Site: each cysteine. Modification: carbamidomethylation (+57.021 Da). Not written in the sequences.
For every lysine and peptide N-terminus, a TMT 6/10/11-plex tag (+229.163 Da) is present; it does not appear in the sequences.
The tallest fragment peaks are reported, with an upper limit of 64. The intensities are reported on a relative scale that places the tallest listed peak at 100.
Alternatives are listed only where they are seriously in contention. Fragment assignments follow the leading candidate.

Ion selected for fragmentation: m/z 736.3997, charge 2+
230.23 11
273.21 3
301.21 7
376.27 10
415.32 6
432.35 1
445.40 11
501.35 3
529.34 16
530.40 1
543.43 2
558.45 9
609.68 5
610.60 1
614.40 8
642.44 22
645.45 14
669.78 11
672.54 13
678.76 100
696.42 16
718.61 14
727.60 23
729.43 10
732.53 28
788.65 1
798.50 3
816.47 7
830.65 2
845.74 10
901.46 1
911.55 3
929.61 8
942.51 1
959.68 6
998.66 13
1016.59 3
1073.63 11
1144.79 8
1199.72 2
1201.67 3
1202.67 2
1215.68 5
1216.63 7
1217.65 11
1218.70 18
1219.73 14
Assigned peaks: 376.27 y1 +K | 830.65 y5 | 301.21 b1 +A | 415.32 b2 +N | 529.34 b3 +N | 642.44 b4 +L | 729.43 b5 +S | 816.47 b6 +S | 929.61 b7 +L | 445.40 y2-H3PO4 | 558.45 y3-H3PO4 | 645.45 y4-H3PO4 | 732.53 y5-H3PO4 | 959.68 y7-H3PO4 | 1073.63 y8-H3PO4 | 798.50 b6-H2O | 911.55 b7-H2O | 998.66 b8-H3PO4 | 273.21 a1 | 501.35 a3 | 614.40 a4 | 727.60 p-H2O²⁺ | 530.40 b3 M+1
Peptide: ANNLSSLS[Phospho]K
Probability: 99%
Modifications: phosphorylation on S8
Elemental formula: C54[13C]8H109N14[15N]2O22P
Mass error: -0.0 ppm
Share of listed intensity explained: 46%
Bond coverage: 8 of 8
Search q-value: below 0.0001
Source protein: Vesicle-trafficking protein SEC22b (SEC22B, O75396)
Species: Homo sapiens
Precursor neutral mass: 1470.785 Da
Stretches of unproven order: none

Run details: Sample origin: Homo sapiens. RIPA lysis, FASP trypsin/LysC digestion, TMT10-plex labelling, TiO2 and Fe-NTA phosphopeptide enrichment, basic pH RP fractionation into 18 super-fractions, nanoLC C18, Orbitrap Fusion Lumos SPS-MS3. Experimental condition: strain: ALL-5 primary acute lymphoblastic leukemia cells; material: cells (G1 phase, elutriated); health: acute lymphoblastic leukemia; medium: Iscove's Modified Dulbecco's Medium with supplements; extract: phosphopeptide enriched (TiO2 and Fe-NTA). Digestion was done with trypsin. These spectra were measured on Orbitrap Fusion Lumos. Fragment tolerance: 0.5 m/z.